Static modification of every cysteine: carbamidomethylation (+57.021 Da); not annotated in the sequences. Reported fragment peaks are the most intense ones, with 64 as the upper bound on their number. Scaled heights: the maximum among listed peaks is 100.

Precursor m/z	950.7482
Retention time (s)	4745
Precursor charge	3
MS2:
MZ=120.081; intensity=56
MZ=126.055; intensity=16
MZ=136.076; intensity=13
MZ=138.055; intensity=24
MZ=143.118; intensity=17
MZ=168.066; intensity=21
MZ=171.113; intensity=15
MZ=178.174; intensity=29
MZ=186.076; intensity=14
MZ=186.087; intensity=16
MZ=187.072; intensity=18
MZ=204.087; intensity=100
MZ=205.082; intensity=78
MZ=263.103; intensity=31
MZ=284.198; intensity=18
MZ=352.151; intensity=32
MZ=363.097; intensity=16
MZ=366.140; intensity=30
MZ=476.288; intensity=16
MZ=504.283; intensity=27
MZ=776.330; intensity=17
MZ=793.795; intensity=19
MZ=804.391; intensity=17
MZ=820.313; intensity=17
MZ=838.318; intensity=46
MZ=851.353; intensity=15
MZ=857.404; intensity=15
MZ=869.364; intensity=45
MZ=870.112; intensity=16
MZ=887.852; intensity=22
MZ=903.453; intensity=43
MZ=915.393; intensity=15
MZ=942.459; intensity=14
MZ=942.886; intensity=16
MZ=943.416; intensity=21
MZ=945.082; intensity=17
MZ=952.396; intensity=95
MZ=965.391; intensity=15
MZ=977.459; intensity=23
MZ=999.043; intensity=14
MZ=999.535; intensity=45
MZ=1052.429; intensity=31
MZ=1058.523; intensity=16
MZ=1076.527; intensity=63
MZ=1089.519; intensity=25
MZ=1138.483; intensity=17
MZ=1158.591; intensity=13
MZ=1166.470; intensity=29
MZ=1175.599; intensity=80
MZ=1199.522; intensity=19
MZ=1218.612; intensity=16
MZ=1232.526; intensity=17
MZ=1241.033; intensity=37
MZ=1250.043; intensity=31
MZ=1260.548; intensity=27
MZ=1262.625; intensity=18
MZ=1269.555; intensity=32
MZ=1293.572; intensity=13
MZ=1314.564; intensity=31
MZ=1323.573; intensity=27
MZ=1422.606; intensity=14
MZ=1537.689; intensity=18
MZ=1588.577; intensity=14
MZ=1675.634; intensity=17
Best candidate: GILGYTEDQVVSCDFNSNSHSSTFDA
Assignment confidence: 99%
Elemental formula: C120H176N32O47S | Explained intensity: 50% | Bond coverage: 15 of 25 | Cleavage: one end was not made by the enzyme
What each peak is: [(120.08, "immonium F"), (136.08, "immonium Y"), (143.12, "a2"), (171.11, "b2"), (187.07, "y2-H2O"), (205.08, "y2"), (263.10, "internal DF"), (284.20, "b3"), (352.15, "y3"), (363.10, "internal SCD"), (476.29, "a5"), (504.28, "b5"), (838.32, "y15²⁺"), (851.35, "y8"), (887.85, "y16²⁺"), (965.39, "y9"), (977.46, "b9"), (1052.43, "y10"), (1058.52, "b10-H2O"), (1076.53, "b10"), (1166.47, "y11"), (1175.60, "b11"), (1199.52, "b22²⁺"), (1241.03, "b23-H2O²⁺"), (1250.04, "b23²⁺"), (1262.63, "b12"), (1314.56, "b24-H2O²⁺"), (1323.57, "b24²⁺"), (1537.69, "b14"), (1675.63, "y15")]

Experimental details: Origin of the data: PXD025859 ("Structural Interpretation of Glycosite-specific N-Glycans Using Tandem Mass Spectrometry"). Experimental condition: organism: Mus musculus; material: brain; treatment: sialidase. Protease for the digest: trypsin. The mass spectrometer used was Orbitrap Fusion Lumos, with HCD as the fragmentation method.